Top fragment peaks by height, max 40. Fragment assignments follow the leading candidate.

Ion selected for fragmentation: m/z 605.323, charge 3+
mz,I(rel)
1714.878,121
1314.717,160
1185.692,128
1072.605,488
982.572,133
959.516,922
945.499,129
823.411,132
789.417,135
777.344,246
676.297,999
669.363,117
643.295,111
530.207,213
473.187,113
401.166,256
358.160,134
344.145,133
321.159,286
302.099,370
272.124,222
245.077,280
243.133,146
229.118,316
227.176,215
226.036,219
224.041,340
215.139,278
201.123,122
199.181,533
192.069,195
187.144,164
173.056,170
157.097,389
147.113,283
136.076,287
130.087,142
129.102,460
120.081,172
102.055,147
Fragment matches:
y1 +K	147.113
y6	789.417
y8 +GL	959.516
y9 +I	1072.605
y10 +I	1185.692
y11 +E	1314.717
y15	1714.878
b2 +VG	157.097
b3 +D	272.124
b4 +E	401.166
y1-NH3	130.087
a2	129.102
GDE internal	302.099
DEV internal	344.145
EVE internal	358.160
DEVE internal	473.187
immonium E	102.055
Proposed peptides:
  VGDEVEIIGLQEE[Methyl]NKK (0.40)
  VGDEVEIIGLQE[Methyl]ENKK (0.40)
The fragments leave the site open.
Organism: Bacillus subtilis

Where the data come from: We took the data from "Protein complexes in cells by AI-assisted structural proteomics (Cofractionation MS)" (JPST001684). The sample was obtained from Bacillus subtilis subsp. subtilis str. 168. The sample: strain: 168. The enzyme used for digestion was trypsin. Spectra were acquired on Q Exactive.